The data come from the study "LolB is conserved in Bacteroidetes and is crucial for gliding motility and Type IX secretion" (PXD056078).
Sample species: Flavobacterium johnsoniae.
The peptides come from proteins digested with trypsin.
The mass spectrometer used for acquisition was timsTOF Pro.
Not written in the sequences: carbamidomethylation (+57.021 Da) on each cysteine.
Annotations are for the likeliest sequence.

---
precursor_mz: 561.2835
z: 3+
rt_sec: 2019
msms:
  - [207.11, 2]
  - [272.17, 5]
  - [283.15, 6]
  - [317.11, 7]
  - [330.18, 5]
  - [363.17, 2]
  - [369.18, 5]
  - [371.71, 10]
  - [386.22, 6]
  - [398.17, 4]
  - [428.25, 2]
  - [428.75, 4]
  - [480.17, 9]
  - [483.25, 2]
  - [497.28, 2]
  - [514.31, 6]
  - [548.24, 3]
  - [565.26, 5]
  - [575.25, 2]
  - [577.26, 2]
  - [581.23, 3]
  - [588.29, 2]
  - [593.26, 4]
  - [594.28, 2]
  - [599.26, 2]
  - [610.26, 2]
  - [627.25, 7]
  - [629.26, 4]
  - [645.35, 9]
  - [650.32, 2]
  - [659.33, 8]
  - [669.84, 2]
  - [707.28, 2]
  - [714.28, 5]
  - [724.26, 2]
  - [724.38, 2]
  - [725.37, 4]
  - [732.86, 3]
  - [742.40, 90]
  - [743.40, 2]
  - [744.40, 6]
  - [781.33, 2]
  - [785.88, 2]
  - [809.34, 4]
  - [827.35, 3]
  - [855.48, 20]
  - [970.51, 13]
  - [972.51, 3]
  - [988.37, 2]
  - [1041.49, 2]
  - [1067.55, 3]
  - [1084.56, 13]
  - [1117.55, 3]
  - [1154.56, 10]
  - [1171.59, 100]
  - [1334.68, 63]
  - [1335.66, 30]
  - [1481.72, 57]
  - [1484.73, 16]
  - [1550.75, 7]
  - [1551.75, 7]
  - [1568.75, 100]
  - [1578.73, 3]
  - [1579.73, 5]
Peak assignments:
272.17: y2 +PR
386.22: y3 +N
514.31: y4 +K
645.35: y5 +M
742.40: y6 +P
371.71: y6++
855.48: y7 +L
428.25: y7++
970.51: y8 +D
1084.56: y9 +N
1171.59: y10 +S
1481.72: y12 +FY
1568.75: y13 +S
827.35: b7
369.18: y3-NH3
497.28: y4-NH3
725.37: y6-NH3
1067.55: y9-NH3
1154.56: y10-NH3
659.33: y11-NH3++
732.86: y12-NH3++
1550.75: y13-H2O
330.18: b3-H2O
809.34: b7-H2O
317.11: int(SND)
480.17: int(YSND)
1551.75: y13-H2O isotope
Possible identities:
- LSFYSNDLPMKNPR, firm, 99%
Mods: none
Chemical formula: C75H116N20O22S
Theoretical neutral mass: 1680.8294 Da
Precursor mass error: -0.4 ppm
Explained intensity: 71%
Backbone bonds with an ion: 11 of 13
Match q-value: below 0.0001
Precursor neutral mass: 1680.829 Da